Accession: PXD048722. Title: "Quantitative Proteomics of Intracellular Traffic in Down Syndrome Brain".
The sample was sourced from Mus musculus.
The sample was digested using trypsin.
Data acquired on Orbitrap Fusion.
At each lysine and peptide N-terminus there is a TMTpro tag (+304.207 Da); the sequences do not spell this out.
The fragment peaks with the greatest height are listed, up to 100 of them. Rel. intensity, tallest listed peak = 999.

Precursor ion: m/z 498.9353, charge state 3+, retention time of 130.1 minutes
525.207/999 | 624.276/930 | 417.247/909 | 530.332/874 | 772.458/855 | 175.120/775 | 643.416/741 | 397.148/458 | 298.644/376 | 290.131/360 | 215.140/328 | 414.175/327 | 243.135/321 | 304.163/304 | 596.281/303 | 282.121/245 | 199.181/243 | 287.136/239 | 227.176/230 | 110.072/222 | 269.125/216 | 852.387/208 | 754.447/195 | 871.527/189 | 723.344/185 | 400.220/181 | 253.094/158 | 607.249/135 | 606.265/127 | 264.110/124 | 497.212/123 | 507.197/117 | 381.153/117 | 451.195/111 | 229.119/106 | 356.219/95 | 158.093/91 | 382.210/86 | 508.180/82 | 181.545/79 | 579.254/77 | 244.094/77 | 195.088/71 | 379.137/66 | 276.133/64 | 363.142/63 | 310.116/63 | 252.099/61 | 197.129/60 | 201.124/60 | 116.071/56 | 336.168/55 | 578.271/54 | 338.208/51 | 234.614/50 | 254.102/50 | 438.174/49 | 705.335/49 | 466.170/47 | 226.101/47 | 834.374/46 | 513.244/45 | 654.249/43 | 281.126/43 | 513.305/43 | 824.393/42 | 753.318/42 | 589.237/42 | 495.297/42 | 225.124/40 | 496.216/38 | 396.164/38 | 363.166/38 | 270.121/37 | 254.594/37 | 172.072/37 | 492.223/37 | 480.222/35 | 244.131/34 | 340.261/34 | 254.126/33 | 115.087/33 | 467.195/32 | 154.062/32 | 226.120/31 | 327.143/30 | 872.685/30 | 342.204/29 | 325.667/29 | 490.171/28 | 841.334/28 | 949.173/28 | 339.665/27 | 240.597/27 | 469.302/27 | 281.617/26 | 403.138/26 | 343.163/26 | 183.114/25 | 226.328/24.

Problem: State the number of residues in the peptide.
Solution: Its length is 10 residues.

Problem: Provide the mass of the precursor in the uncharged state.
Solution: Taking the proton mass 1.00728 off the m/z and then multiplying by 3 gives 1493.784 Da.

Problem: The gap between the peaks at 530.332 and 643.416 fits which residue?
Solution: The gap amounts to 113.084; the matching residue is leucine or isoleucine (L/I) at residue mass 113.084.

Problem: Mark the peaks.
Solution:
y1 +R	175.120
y2 +E	304.163
y3 +I	417.247
y5²⁺ +NM[Oxidation]	339.665
y7 +SS	852.387
b2 +QP	530.332
b3 +L	643.416
y1-NH3	158.093
y2-NH3	287.136
y3-NH3	400.220
y7-H2O	834.374
b2-NH3	513.305

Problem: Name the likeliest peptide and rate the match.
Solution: QPLSSNM[Oxidation]IER
Match probability: 0.95
Other contenders: none close

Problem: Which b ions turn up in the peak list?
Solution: b2 and b3.

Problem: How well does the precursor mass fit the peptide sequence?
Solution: Theory gives m/z 498.9350; the error is then +0.5 ppm.

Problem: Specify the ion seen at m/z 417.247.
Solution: m/z 417.247 corresponds to y3, i.e. the last 3 residues (IER), charge 1+.

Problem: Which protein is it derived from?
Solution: DNA polymerase epsilon subunit 2 (Pole2, O54956), residues 55 to 64.